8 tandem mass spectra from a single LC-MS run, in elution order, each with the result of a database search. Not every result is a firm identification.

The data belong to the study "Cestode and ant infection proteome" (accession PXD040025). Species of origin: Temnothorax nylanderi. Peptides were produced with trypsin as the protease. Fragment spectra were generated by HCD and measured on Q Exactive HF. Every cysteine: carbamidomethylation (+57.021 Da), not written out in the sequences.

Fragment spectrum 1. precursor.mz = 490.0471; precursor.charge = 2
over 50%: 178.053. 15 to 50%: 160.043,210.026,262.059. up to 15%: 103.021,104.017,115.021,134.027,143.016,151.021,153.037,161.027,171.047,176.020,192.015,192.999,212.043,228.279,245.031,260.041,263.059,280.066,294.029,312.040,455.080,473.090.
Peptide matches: no reliable match
Observed mass: 978.080 Da

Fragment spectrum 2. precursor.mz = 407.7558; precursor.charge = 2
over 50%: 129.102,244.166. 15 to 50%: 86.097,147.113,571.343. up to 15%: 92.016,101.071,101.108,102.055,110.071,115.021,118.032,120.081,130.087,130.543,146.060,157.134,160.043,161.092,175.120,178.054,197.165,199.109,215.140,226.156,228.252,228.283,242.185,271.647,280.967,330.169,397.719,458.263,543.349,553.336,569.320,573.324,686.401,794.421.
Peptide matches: {"KLTIDPK": 0.60}
Observed mass: 813.497 Da
Annotation:
- Imm-L/I, 86.10
- a1, 101.11
- y1-H2O, 129.10
- y1-NH3, 130.09
- y1, 147.11
- internal LT, 215.14
- y2-H2O, 226.16
- b2, 242.19
- y2, 244.17
- a5, 543.35
- b5-H2O, 553.34
- b5, 571.34
- y5, 573.32
- y6, 686.40

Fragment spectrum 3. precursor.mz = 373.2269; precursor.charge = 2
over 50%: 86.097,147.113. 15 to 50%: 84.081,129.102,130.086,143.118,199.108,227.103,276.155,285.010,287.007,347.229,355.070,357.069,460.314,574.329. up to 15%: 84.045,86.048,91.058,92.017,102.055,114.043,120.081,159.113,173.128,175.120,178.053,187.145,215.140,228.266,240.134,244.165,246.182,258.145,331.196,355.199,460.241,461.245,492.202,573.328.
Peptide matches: {"EGVITVK": 0.70}
Observed mass: 744.439 Da
Annotation:
- Imm-E-H2O, 84.05
- Imm-K-NH3, 84.08
- Imm-L/I, 86.10
- a1, 102.06
- y1-H2O, 129.10
- y1-NH3, 130.09
- y1, 147.11
- y2, 246.18
- a3, 258.15
- y3, 347.23
- y4, 460.31

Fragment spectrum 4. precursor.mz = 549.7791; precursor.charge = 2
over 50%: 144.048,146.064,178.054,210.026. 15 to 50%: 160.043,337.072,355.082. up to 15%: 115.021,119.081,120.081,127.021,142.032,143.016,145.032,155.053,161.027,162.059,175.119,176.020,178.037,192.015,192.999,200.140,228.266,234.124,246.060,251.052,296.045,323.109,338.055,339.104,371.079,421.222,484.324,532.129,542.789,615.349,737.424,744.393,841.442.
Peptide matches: {"EGAPEETPLR": 0.35}
Observed mass: 1097.544 Da
Annotation:
- y1, 175.12
- y7 2+, 421.22
- y5, 615.35
- y6, 744.39
- y7, 841.44

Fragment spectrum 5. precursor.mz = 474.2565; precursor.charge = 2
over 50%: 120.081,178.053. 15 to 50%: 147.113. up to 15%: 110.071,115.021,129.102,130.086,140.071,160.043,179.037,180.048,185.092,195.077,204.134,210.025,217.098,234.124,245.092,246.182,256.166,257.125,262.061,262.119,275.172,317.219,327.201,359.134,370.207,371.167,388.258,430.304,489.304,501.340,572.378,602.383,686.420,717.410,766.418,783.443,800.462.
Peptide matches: {"ETDLTLAGK": 0.99}
Calculated monoisotopic mass: 946.4971 Da
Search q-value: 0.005
Observed mass: 946.498 Da
Annotation:
- y1-H2O, 129.10
- y1-NH3, 130.09
- y1, 147.11
- y2, 204.13
- y3, 275.17
- y4, 388.26
- y5, 489.30
- y6, 602.38
- y7, 717.41
- y8-H2O, 800.46
Likely interfering peptide: FNNAAIAVK [z=2] - y2 246.18, b2 262.12, y3 317.22, y4 430.30, y5 501.34, y6 572.38, y7 686.42

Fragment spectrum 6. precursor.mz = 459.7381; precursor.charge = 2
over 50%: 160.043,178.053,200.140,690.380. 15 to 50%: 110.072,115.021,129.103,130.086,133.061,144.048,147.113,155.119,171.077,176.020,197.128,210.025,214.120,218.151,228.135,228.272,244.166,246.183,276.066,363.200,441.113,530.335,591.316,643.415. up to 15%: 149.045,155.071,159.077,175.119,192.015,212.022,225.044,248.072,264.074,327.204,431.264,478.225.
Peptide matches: {"DCLVNVAK": 0.90}
Calculated monoisotopic mass: 917.4641 Da
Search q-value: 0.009
From protein: Protein SDA1 homolog (DBV15_02667, A0A4S2K8V0)
Observed mass: 917.462 Da
Annotation:
- y1-H2O, 129.10
- y1-NH3, 130.09
- y1, 147.11
- y2-H2O, 200.14
- y2, 218.15
- a2, 248.07
- b2, 276.07
- y4, 431.26
- y5, 530.34
- y6, 643.42

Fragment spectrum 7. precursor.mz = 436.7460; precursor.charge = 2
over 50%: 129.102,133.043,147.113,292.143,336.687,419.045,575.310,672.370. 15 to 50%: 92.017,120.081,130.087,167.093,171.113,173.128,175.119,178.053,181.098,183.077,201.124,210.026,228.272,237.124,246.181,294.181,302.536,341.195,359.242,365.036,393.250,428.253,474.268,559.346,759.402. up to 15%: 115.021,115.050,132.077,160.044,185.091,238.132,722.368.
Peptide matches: {"ISPTDIAR": 0.95}
Calculated monoisotopic mass: 871.4763 Da
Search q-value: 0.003
From protein: Probable 26S proteasome non-ATPase regulatory subunit 3 (LOC112463794, A0A6J1QW70)
Observed mass: 871.477 Da
Annotation:
- a2, 173.13
- y1, 175.12
- b2, 201.12
- y6 2+, 336.69
- y3, 359.24
- y4, 474.27
- y5, 575.31
- y6, 672.37
- y7, 759.40

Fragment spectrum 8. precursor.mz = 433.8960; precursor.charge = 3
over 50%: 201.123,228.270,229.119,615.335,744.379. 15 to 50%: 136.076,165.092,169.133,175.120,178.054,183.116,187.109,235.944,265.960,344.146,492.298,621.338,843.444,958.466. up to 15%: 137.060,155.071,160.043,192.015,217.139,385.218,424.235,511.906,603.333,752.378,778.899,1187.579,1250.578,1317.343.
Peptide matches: {"LDLDVEGFVHR": 0.95}
Calculated monoisotopic mass: 1298.6619 Da
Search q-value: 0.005
Observed mass: 1298.666 Da
Annotation:
- y1, 175.12
- a2, 201.12
- b2, 229.12
- internal DLD, 344.15
- y5, 615.34
- y6, 744.38
- y7, 843.44
- y8, 958.47